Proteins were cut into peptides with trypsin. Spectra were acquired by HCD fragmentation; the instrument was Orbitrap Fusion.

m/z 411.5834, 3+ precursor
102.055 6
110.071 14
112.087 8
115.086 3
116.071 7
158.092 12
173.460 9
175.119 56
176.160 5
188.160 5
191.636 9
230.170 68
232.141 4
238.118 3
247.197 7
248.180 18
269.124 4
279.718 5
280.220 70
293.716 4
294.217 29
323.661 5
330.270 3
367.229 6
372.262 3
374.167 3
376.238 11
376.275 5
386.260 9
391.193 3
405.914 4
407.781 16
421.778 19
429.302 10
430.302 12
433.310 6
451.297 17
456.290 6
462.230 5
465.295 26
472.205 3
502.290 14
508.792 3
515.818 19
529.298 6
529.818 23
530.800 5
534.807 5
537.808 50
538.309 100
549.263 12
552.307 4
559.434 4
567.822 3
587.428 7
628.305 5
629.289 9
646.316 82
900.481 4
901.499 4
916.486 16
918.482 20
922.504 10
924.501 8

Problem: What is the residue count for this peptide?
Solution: Peptide length = 7 residues.

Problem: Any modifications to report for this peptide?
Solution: Yes. On the peptide: a TMT 6/10/11-plex tag on the N-terminus and a TMT 6/10/11-plex tag on K1.

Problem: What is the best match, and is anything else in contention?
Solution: [+229.1629]-K[+229.1629]PSASER, 0.99

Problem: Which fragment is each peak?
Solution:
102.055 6 E immonium
110.071 14 ?
112.087 8 R-NH3 immonium
115.086 3 ?
116.071 7 ?
158.092 12 y1-NH3
173.460 9 ?
175.119 56 y1
176.160 5 ?
188.160 5 ?
191.636 9 ?
230.170 68 tag ion
232.141 4 ?
238.118 3 ?
247.197 7 ?
248.180 18 ?
269.124 4 ?
279.718 5 ?
280.220 70 ?
293.716 4 ?
294.217 29 b1²⁺
323.661 5 y6²⁺
330.270 3 ?
367.229 6 ?
372.262 3 ?
374.167 3 y3-NH3
376.238 11 ?
376.275 5 ?
386.260 9 b3²⁺
391.193 3 y3
405.914 4 ?
407.781 16 ?
421.778 19 b4²⁺
429.302 10 ?
430.302 12 ?
433.310 6 ?
451.297 17 ?
456.290 6 b5-H2O²⁺
462.230 5 y4
465.295 26 b5²⁺
472.205 3 PSASE internal
502.290 14 ?
508.792 3 ?
515.818 19 ?
529.298 6 ?
529.818 23 b6²⁺
530.800 5 ?
534.807 5 ?
537.808 50 ?
538.309 100 ?
549.263 12 y5
552.307 4 ?
559.434 4 a1
567.822 3 ?
587.428 7 b1
628.305 5 y6-H2O
629.289 9 y6-NH3
646.316 82 y6
900.481 4 ?
901.499 4 ?
916.486 16 ?
918.482 20 ?
922.504 10 ?
924.501 8 ?